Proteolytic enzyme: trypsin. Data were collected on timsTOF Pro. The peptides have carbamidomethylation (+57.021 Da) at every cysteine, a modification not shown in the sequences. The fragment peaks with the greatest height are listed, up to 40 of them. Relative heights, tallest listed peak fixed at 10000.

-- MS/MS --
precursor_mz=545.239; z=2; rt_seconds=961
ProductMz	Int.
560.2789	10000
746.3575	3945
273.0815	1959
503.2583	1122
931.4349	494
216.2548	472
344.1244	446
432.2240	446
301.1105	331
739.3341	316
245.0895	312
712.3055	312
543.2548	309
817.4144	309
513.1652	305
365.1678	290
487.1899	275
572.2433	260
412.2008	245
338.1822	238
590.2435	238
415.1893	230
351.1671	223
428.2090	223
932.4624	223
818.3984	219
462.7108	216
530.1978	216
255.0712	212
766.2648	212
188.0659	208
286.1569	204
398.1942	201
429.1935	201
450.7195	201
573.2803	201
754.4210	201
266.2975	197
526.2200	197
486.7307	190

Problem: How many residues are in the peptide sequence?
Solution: Number of residues: 10.

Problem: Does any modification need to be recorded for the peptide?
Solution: Reportable modification: yes; carbamylation on the N-terminus.

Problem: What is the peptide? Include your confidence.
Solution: (carb)-DGGAWGAEQR
Match confidence: 0.85
Runners-up: nothing close

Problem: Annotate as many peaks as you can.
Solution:
560.2789 y5
746.3575 y6
273.0815 b3
503.2583 y4
931.4349 y9
344.1244 b4
432.2240 y3
245.0895 a3
543.2548 y5-17
365.1678 y6-17^2
415.1893 y3-17
530.1978 b5
255.0712 b3-18
188.0659 a2
429.1935 y8-17^2

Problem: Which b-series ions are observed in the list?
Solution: b3, b4 and b5.

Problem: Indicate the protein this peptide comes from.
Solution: Galectin-1 (LGALS1, P81184), residues 65 to 74 (not unique: other genes encoding it, 1).

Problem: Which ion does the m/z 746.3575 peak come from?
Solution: Identity of m/z 746.3575: y6 - the last 6 residues (WGAEQR), charge 1+.

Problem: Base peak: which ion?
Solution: m/z 560.2789 = y5; the last 5 residues (GAEQR), charge 1+.